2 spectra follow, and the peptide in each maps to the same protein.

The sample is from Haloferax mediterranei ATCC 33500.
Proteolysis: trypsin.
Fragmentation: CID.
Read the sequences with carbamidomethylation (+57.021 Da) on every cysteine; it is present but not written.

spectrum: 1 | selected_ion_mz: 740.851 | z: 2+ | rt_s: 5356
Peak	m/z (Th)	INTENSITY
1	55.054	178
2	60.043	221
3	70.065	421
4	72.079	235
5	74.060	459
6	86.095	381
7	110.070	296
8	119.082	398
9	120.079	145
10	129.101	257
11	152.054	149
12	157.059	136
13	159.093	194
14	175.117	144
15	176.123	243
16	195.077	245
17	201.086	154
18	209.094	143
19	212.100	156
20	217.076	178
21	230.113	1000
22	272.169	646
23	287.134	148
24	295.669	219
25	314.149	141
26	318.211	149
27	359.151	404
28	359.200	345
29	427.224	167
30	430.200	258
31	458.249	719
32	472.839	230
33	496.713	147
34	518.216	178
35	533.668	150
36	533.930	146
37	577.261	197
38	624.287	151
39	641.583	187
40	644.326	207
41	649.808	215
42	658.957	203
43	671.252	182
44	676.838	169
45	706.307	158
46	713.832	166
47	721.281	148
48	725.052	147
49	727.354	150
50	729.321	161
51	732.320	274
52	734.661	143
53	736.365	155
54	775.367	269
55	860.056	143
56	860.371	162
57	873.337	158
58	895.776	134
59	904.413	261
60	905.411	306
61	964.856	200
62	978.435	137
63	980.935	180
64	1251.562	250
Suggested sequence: TQEAFEMWWPR
P(correct): 90%
Annotated peaks:
70.065  imm P
74.060  a1
120.079  imm F
159.093  imm W
175.117  y1
201.086  EA internal
212.100  b2-H2O
230.113  b2
272.169  y2
359.151  b3
430.200  b4
458.249  y3
577.261  b5
644.326  y4
706.307  b6
732.320  precursor-NH3 2+
775.367  y5
904.413  y6
1251.562  y9

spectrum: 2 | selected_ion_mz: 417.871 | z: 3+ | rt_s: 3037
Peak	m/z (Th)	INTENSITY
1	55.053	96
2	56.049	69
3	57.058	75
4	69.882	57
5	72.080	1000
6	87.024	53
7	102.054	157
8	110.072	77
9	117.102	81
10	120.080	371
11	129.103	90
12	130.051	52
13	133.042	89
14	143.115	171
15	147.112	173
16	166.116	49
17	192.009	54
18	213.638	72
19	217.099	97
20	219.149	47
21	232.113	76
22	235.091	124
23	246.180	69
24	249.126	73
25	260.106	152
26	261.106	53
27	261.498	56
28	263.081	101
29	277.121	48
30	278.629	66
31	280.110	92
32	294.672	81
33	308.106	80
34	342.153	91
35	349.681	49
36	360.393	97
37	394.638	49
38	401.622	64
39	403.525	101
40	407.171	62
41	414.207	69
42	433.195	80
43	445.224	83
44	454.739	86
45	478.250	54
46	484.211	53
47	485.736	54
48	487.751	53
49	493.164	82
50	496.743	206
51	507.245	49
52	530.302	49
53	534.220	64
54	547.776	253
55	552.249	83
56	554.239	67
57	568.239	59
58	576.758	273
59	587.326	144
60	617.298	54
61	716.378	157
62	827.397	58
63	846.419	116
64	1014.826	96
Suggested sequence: VCFEEGFHVK
P(correct): 90%
Annotated peaks:
72.080  imm V
102.054  imm E
110.072  imm H
120.080  imm F
129.103  y1-H2O
133.042  imm C(cam)
147.112  y1
232.113  a2
246.180  y2
260.106  b2
280.110  CF-CO internal
308.106  CF internal
342.153  GFH internal
349.681  y6-H2O 2+
407.171  b3
414.207  y7-H2O 2+
496.743  y8 2+
530.302  y4
568.239  y9-NH3 2+
576.758  y9 2+
587.326  y5
716.378  y6
827.397  y7-H2O

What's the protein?
1,2-phenylacetyl-CoA epoxidase subunit A (paaA, I3RB89).

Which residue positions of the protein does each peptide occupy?
VCFEEGFHVK (150-159), TQEAFEMWWPR (179-189).

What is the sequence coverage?
Sequence coverage: 21/314 residues, 7%.